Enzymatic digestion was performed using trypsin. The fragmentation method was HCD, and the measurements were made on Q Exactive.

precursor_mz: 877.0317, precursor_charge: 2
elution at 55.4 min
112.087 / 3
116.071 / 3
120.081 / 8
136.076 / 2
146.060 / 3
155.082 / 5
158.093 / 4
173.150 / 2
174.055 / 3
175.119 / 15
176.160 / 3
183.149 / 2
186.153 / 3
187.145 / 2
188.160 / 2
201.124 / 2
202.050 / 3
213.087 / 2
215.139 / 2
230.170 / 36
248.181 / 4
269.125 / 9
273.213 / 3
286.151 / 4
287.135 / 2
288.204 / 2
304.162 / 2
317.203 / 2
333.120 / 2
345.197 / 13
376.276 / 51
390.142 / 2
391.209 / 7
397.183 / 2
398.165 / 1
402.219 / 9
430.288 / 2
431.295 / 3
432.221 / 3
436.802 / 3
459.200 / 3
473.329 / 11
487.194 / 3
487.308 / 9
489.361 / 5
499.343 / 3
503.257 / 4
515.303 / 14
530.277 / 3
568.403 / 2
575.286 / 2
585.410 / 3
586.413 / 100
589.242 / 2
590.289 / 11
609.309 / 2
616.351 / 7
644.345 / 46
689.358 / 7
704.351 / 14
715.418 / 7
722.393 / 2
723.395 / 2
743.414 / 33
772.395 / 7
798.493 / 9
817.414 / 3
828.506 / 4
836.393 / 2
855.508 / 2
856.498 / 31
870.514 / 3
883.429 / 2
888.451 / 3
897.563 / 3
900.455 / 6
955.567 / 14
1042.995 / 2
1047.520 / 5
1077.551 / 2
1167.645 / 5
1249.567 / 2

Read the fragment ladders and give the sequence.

With a charge of 2+, the precursor at m/z 877.0317 amounts to 1752.049 Da as a neutral molecule.

Starting from water plus a proton (19.018), the y series reads from the C-terminus:
y1 376.276: +357.258 = K(+229.16)
y2 489.361: +113.085 = L/I
y3 586.413: +97.052 = P
y5 798.493: +212.080 = a gap, perhaps D + P
y6 897.563: +99.070 = V
Gap between the last y ion and the whole peptide (MH+): 855.49 = an unread stretch

b ladder, starting at 1.007 for a proton, read from the N-terminus:
b1 345.197: +344.190 = D with the terminal +229.16
b2 402.219: +57.022 = G
b3 515.303: +113.084 = L/I
b4 644.345: +129.042 = E
b5 743.414: +99.069 = V
b6 856.498: +113.084 = L/I
b7 955.567: +99.069 = V
b9 1167.645: +212.078 = a gap, perhaps D + P
Taking water and the last b ion from MH+ leaves 567.40 = an unread stretch

So far the sequence reads (+229.16)-DGLEVLV[gap 212.078]PLK(+229.16), with masses in place of the unread parts. Read L as L or I.

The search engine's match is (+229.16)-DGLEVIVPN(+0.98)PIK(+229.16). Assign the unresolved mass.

Gap 212.078 -> PN(+0.98) (212.080)
Peptide mass: 1752.044 Da (calculated).

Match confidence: 98%
Assigned peaks: 586.413: y3, 376.276: y1, 644.345: b4, 230.170: intact tag, 743.414: b5, 856.498: b6, 955.567: b7, 515.303: b3, 345.197: b1, 487.308: a3, 402.219: b2, 798.493: y5, 616.351: a4, 715.418: a5, 1167.645: b9, 489.361: y2, 828.506: a6, 897.563: y6, 317.203: a1, 213.087: internal PN(+0.98), 568.403: y3-H2O